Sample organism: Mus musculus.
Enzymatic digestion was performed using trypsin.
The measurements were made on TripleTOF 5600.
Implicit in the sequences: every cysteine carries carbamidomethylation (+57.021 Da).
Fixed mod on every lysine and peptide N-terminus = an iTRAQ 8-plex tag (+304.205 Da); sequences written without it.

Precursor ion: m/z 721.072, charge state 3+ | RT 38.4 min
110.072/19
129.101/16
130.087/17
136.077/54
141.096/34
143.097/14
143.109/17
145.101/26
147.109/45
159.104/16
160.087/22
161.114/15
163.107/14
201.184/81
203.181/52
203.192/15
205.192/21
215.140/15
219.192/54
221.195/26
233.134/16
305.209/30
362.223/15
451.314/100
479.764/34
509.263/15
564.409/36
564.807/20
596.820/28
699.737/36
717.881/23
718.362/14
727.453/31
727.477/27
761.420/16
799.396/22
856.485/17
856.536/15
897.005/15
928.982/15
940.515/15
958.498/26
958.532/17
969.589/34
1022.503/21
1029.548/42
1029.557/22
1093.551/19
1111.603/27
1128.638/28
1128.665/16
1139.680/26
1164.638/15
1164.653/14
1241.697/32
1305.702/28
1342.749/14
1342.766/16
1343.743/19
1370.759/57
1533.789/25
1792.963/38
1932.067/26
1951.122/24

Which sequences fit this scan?
GM[+15.9949]LREDAVLEYLK, 0.99

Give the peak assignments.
{"136.077": "immonium Y", "305.209": "whole tag", "451.314": "y1", "509.263": "b2", "564.409": "y2", "596.820": "b8^2+", "699.737": "prec-CH4SO^3+", "717.881": "b10^2+", "727.477": "y3", "761.420": "b4-NH3", "799.396": "b11^2+", "969.589": "y5", "1022.503": "b6", "1029.557": "b7-CH4SO", "1093.551": "b7", "1139.680": "y7", "1305.702": "b9", "1370.759": "b10-CH4SO"}

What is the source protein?
Moesin (Msn, P26041), residues 181 to 193.

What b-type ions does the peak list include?
b2, b6, b7, b8, b9, b10 and b11.

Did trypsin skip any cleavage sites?
1 left uncut: after R4.

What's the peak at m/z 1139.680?
m/z 1139.680 = y7; the last 7 residues (AVLEYLK), charge 1+.